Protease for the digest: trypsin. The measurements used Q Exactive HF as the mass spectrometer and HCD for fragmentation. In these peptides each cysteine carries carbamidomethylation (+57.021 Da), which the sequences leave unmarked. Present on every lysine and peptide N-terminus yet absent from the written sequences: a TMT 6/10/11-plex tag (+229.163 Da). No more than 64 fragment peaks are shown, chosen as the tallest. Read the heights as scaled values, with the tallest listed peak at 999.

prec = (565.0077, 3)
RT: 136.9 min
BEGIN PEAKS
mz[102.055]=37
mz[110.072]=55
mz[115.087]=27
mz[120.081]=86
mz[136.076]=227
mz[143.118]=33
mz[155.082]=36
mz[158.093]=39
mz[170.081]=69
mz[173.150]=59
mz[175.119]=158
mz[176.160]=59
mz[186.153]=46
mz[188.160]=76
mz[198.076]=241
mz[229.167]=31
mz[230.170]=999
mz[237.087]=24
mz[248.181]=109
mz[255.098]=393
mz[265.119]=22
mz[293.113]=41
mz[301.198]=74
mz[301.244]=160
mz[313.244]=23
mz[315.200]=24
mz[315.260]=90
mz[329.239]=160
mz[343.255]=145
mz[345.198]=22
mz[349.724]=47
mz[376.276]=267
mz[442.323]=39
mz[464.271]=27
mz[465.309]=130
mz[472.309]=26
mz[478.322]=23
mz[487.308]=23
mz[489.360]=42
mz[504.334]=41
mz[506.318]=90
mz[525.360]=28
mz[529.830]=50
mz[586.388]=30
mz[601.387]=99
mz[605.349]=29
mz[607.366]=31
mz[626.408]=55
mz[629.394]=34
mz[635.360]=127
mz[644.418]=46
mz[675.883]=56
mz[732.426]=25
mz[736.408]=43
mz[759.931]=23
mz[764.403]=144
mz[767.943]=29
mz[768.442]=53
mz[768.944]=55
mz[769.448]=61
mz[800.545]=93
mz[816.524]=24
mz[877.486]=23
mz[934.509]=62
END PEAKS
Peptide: LYEELGLNKR (prob. 99%)
PTMs: only the fixed ones; Precursor mass error: +2.2 ppm; Explained intensity: 46%; Order taken from the database: L7-K9
Annotated peaks: 175.119 -> y1 +R; 816.524 -> y5; 465.309 -> y6(2+) +L; 529.830 -> y7(2+) +E; 675.883 -> y9(2+) +YE; 343.255 -> b1 +L; 506.318 -> b2 +Y; 635.360 -> b3 +E; 764.403 -> b4 +E; 877.486 -> b5 +L; 934.509 -> b6 +G; 158.093 -> y1-NH3; 629.394 -> y3-NH3; 315.200 -> y3-NH3(2+); 315.260 -> a1; 478.322 -> a2; 607.366 -> a3; 736.408 -> a4; 102.055 -> E immonium; 136.076 -> Y immonium; 230.170 -> intact tag